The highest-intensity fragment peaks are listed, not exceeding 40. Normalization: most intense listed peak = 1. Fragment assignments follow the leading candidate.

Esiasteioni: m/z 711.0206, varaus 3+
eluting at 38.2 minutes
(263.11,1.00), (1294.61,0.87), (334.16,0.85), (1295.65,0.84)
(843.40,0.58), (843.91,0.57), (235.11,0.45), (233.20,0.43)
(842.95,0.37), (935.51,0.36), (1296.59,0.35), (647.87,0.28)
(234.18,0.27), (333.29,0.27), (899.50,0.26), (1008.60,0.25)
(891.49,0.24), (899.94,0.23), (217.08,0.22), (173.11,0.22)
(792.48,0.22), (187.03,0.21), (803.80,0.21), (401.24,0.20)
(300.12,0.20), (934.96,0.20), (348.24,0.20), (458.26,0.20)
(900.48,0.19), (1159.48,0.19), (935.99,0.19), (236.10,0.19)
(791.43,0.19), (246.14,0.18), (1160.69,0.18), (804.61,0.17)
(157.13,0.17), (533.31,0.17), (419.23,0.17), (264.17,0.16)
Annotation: 235.11 = a2, 246.14 = b2-NH3, 263.11 = b2, 333.29 = y2, 334.16 = b3, 419.23 = b7++ or a4, 533.31 = y4, 647.87 = y10++, 842.95 = y13++, 899.50 = y14++, 934.96 = y15++, 1294.61 = y10, 1295.65 = y10 isotope
Match: FDAIYVKPQEYEDSLWK (firm)
Molecular formula: C101H143N21O30 | Calculated mass: 2130.0310 Da | Share of listed intensity explained: 47% | Bonds covered: 6 of 16

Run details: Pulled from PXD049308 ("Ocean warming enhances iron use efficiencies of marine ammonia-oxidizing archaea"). Organism of origin: Nitrosopumilus maritimus SCM1. Recorded for this sample: strain: SCM1; material: whole cells; medium: trace metal clean medium with 1 mM ammonia. The enzyme used for digestion was trypsin. The peptides were measured on Orbitrap Fusion. Low-resolution MS/MS; allow 0.5 m/z on fragment masses.